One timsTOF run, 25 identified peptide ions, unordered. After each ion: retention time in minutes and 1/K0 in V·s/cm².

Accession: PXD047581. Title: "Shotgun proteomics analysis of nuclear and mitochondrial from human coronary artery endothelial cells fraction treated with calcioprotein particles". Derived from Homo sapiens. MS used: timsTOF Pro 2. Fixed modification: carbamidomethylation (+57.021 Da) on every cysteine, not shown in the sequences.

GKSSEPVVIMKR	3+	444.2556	9.5	0.769
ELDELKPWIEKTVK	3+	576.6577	32.6	0.853
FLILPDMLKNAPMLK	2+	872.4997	49.1	1.209
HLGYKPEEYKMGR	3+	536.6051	10.5	0.870
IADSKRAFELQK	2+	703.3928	10.8	1.016
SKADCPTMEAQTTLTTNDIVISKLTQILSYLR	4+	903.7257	53.1	1.071
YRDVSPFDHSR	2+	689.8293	10.8	0.947
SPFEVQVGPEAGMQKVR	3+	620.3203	26.8	0.915
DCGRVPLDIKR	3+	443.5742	13.6	0.745
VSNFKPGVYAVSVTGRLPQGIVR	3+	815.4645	35.1	1.098
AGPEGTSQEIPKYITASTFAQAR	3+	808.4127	32.6	1.046
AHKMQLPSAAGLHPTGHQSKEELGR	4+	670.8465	13.6	0.921
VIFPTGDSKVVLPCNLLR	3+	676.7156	43.6	0.857
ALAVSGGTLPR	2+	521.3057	19.3	0.858
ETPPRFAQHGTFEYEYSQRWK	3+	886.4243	22.9	1.062
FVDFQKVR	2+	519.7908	16.3	0.879
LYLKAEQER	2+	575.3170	9.9	0.941
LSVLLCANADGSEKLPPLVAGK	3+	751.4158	40.8	0.921
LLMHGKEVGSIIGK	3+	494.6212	18.6	0.814
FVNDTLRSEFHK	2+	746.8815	16.8	1.032
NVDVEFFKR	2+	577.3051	23.6	0.904
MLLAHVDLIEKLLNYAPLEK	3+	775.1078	51.4	1.049
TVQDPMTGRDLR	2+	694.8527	14.2	0.967
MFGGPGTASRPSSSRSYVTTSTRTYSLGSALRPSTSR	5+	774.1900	23.4	1.014
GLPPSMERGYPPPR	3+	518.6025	17.0	0.845